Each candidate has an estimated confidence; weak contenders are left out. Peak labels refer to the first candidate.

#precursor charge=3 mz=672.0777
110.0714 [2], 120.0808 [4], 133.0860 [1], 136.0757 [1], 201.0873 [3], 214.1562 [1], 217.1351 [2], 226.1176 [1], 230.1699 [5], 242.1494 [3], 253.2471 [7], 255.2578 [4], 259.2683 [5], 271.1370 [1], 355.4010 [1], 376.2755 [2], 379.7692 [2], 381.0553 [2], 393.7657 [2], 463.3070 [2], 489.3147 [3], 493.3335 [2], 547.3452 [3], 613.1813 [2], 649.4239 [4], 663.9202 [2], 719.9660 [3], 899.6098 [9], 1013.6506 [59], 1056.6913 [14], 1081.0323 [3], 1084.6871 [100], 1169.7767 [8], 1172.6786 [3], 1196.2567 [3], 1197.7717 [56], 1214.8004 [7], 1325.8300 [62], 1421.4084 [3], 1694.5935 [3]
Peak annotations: {"b4^2": 393.7657, "b5": 899.6098, "b6": 1013.6506, "b7": 1084.6871, "b8": 1197.7717, "b9": 1325.8300, "b10^2": 719.9660, "a7": 1056.6913, "a8": 1169.7767, "int AE": 201.0873, "int IQ-CO": 214.1562, "int IQ": 242.1494, "cleaved tag": 230.1699}
Candidates: {"[TMT6plex]-K[TMT6plex]GAALNAIQIAEMLL": "98%"}
Precursor error: +2.5 ppm | Share of listed intensity explained: 81% | Backbone bonds with an ion: 7 of 14 | Protein match: aspartate-semialdehyde dehydrogenase (KIW84_070154, A0A9D4VFF3) | Protein's organism: Pisum sativum | Residues whose order the peaks leave open: K1-A4, A11-L15

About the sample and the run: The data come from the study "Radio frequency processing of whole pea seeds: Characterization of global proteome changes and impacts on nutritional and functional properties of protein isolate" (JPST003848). Sample source (organism): Lathyrus oleraceus subsp. oleraceus. Sample details: material: seed protein isolate. Cleaved with trypsin. Acquisition instrument: Q Exactive.